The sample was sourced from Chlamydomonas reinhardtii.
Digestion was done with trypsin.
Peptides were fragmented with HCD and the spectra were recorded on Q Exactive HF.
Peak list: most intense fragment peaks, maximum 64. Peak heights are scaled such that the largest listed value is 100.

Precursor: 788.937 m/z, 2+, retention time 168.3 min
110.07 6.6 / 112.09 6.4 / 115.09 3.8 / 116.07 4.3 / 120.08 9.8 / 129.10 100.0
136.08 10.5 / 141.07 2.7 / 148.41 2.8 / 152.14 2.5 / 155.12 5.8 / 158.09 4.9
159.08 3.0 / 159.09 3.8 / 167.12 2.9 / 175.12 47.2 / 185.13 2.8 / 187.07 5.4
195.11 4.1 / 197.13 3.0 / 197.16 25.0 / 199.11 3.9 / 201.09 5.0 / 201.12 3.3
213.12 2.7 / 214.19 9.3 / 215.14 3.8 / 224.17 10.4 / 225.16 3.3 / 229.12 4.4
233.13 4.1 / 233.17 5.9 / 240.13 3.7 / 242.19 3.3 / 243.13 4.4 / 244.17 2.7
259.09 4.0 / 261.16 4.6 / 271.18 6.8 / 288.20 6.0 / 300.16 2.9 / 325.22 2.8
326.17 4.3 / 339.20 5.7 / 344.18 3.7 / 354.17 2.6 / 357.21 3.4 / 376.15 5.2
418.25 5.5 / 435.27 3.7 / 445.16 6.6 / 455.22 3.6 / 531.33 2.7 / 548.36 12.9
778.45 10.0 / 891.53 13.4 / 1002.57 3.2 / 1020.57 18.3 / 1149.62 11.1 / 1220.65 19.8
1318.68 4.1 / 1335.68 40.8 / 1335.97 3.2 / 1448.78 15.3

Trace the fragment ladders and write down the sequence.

Precursor m/z = 788.937, charge = 2+, neutral mass = 1575.859 Da.

With water plus a proton (19.018) as the starting point, the y ladder from the C-terminus reads:
y1 175.12: +156.10 = R
y2 288.20: +113.08 = L/I
y3 435.27: +147.07 = F
y4 548.36: +113.09 = L/I
y6 778.45: +230.09 = maybe E + T, or M + V; order not shown
y7 891.53: +113.08 = L/I
y8 1020.57: +129.04 = E
y9 1149.62: +129.05 = E
y10 1220.65: +71.03 = A
y11 1335.68: +115.03 = D
y12 1448.78: +113.10 = L/I
Whole peptide (MH+) minus the last y ion: 128.09 = K

Take a proton (1.007) as the start and read the b series from the N-terminus:
b2 242.19: +241.18 = maybe K + L/I; order not shown
b3 357.21: +115.02 = D

These singly charged ions give only part of the sequence: KLDAEEL(230.09 Da)LFLR. L is written for L/I.

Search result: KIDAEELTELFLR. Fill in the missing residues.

TE weighs 230.090, for the gap of 230.09.
The peptide's calculated mass is 1575.851 Da.

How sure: 99%
Marked peaks: 112.09 = immonium R-NH3; 120.08 = immonium F; 158.09 = y1-NH3; 159.08 = internal DA-CO; 175.12 = y1; 187.07 = internal DA; 197.13 = internal LT-H2O; 201.09 = internal AE; 201.12 = internal ID-CO; 214.19 = a2; 215.14 = internal LT; 224.17 = b2-H2O; 225.16 = b2-NH3; 229.12 = internal ID; 233.17 = internal LF-CO; 242.19 = b2; 243.13 = internal EL; 259.09 = internal EE; 261.16 = internal LF; 271.18 = y2-NH3; 288.20 = y2; 300.16 = internal IDA; 326.17 = internal ELT-H2O; 339.20 = b3-H2O; 344.18 = internal ELT; 357.21 = b3; 418.25 = y3-NH3; 435.27 = y3; 445.16 = internal DAEE; 531.33 = y4-NH3; 548.36 = y4; 778.45 = y6; 891.53 = y7; 1002.57 = y8-H2O; 1020.57 = y8; 1149.62 = y9; 1220.65 = y10; 1335.68 = y11; 1448.78 = y12